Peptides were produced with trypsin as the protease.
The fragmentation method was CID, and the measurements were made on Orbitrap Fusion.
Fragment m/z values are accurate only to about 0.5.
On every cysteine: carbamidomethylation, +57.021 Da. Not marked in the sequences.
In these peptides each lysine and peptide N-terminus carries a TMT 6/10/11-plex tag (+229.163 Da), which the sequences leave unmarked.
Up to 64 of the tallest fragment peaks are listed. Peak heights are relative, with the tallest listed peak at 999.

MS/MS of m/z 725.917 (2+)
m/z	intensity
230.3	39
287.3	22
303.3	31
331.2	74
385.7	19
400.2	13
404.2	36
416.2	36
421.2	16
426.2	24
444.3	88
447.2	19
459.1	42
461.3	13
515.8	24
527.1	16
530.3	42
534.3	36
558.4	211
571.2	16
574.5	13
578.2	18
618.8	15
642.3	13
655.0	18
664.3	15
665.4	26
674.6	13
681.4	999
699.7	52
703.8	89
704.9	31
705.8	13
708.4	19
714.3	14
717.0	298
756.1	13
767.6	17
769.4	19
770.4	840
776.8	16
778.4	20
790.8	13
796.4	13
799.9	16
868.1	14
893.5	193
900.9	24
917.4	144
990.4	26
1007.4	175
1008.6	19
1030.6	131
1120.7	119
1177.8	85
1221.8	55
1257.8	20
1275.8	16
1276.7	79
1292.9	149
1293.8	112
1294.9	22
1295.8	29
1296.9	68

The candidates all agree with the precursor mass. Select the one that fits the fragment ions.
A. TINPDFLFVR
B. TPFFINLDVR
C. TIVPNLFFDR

The peptide is TINPDFLFVR (A).

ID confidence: secure, 99%
Explained peaks: a1 (303.3), b1 (331.2), y3-NH3 (404.2), a2 (416.2), b2-H2O (426.2), b2 (444.3), a3 (530.3), y4 (534.3), b3 (558.4), y5 (681.4), precursor-H2O++ (717.0), b5 (770.4), y7 (893.5), b6 (917.4), y8-NH3 (990.4), y8 (1007.4), y8 iso1 (1008.6), b7 (1030.6), y9 (1120.7), b9 (1276.7)